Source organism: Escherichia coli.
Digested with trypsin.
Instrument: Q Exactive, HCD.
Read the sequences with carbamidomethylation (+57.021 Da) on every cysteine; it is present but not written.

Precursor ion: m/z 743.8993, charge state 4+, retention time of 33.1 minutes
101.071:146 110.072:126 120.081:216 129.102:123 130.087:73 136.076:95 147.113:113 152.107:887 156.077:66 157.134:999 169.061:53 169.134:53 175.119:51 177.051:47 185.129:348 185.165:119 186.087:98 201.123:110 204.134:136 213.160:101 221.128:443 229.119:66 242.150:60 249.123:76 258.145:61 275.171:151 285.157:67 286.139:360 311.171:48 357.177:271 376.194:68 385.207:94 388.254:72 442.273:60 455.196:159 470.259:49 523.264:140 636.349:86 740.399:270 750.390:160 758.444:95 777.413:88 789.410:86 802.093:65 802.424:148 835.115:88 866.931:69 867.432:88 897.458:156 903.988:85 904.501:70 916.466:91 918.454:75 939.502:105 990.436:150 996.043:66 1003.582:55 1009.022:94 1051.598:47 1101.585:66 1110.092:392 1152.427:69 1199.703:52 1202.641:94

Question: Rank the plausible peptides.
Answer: AIGDIVGQPMLAHK[Crotonyl]GVHEGHVAAEVIAGK
Confidence: probable

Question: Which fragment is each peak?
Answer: {"147.113": "y1", "204.134": "y2", "275.171": "y3", "388.254": "y4", "758.444": "y8", "1051.598": "y11", "903.988": "y17^2+", "939.502": "y18^2+", "996.043": "y19^2+", "1110.092": "y21^2+", "740.399": "y21^3+", "1202.641": "y23^2+", "802.093": "y23^3+", "835.115": "y24^3+", "185.129": "b2", "242.150": "b3", "357.177": "b4", "470.259": "b5", "129.102": "y1-H2O", "130.087": "y1-NH3", "258.145": "y3-NH3", "1101.585": "y21-NH3^2+", "157.134": "a2", "185.165": "internal-IV-CO", "186.087": "internal-GQ", "201.123": "internal-DI-CO", "213.160": "internal-IV", "229.119": "internal-DI", "285.157": "internal-VGQ", "286.139": "internal-IGD", "385.207": "internal-GDIV", "101.071": "Q immonium", "110.072": "H immonium", "802.424": "y23^3+ 13C"}